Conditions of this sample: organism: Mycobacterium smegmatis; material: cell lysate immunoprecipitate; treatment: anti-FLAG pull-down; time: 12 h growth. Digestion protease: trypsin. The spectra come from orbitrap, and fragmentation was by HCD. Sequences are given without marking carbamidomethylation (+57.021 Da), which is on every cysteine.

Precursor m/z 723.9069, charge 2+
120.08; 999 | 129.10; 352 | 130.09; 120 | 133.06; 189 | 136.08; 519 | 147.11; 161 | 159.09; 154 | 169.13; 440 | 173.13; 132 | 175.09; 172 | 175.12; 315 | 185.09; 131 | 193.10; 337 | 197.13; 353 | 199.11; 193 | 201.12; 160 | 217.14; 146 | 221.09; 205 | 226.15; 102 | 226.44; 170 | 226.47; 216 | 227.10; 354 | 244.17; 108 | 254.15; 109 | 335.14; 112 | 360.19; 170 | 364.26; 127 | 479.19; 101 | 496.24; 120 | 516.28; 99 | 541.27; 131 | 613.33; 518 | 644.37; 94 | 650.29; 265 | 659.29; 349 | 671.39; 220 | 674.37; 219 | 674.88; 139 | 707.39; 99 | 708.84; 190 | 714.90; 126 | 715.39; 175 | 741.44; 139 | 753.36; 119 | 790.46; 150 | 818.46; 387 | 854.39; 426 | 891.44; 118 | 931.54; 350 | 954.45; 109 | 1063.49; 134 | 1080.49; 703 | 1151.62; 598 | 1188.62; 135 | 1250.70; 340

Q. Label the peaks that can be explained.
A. [(175.12, "y1 +R"), (671.39, "y6"), (818.46, "y7 +F"), (931.54, "y8 +L"), (1151.62, "y10 +GY"), (1250.70, "y11 +V"), (674.37, "y12++ +P"), (197.13, "b2 +VP"), (516.28, "b5 +VGY"), (169.13, "a2"), (714.90, "prec-H2O++"), (715.39, "prec-NH3++"), (254.15, "int(PVG)"), (120.08, "imm. F"), (136.08, "imm. Y")]

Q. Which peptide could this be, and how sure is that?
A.
* VPVGYLFTIANPR	confident, 99%